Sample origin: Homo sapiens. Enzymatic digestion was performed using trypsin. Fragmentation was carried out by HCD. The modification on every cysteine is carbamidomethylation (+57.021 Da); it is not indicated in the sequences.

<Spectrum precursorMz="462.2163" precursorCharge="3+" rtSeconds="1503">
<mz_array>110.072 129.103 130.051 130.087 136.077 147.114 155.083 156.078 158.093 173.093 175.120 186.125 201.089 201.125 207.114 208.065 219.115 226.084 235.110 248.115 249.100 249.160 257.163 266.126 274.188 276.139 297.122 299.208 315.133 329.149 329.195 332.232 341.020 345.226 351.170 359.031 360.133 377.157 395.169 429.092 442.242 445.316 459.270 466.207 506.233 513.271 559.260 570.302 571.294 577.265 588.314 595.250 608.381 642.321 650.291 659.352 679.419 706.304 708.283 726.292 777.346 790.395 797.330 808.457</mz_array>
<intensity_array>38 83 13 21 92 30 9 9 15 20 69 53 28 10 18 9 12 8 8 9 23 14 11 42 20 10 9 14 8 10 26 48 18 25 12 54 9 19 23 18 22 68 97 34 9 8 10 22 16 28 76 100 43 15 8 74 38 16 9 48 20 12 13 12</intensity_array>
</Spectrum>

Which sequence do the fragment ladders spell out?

In neutral form, the 3+ precursor at m/z 462.2163 has a mass of 1383.627 Da.

Reading the y ions from the C-terminus, with water plus a proton (19.018) as the start:
y1 175.120: +156.102 = R
y2 274.188: +99.068 = V
y3 345.226: +71.038 = A
y4 459.270: +114.044 = N
y5 588.314: +129.044 = a mass that would fit E
y6 659.352: +71.038 = A
y7 790.395: +131.043 = M
Mass difference, last y ion to MH+: 594.24 = a gap that this step does not resolve

Reading from the N-terminal end, the b series starts at a proton (1.007):
b2 266.126: +265.119 = a mass that would fit H + Q
b3 395.169: +129.043 = E
b4 466.207: +71.038 = A
b5 595.250: +129.043 = E
b6 726.292: +131.042 = M
b7 797.330: +71.038 = A

Sequence with mass gaps: <265.119>EAEMA<129.044>NAVR.

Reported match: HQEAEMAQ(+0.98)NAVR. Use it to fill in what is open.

265.119: HQ, 265.117 by calculation
129.044: Q(+0.98), 129.043 by calculation
Peptide mass: 1383.620 Da (calculated).

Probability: 0.98
Marked peaks:
* 595.25 = b5
* 459.27 = y4
* 588.31 = y5
* 659.35 = y6
* 175.12 = y1
* 726.29 = b6
* 266.13 = b2
* 110.07 = imm. H
* 466.21 = b4
* 201.09 = int(EA)
* 345.23 = y3
* 395.17 = b3
* 249.10 = b2-NH3
* 442.24 = y4-NH3
* 173.09 = int(EA-CO)
* 274.19 = y2
* 377.16 = b3-H2O
* 642.32 = y6-NH3
* 158.09 = y1-NH3
* 797.33 = b7
* 790.40 = y7
* 257.16 = y2-NH3
* 329.15 = int(QEA)
* 708.28 = b6-H2O
* 248.12 = b2-H2O
* 315.13 = int(AQ(+0.98)N)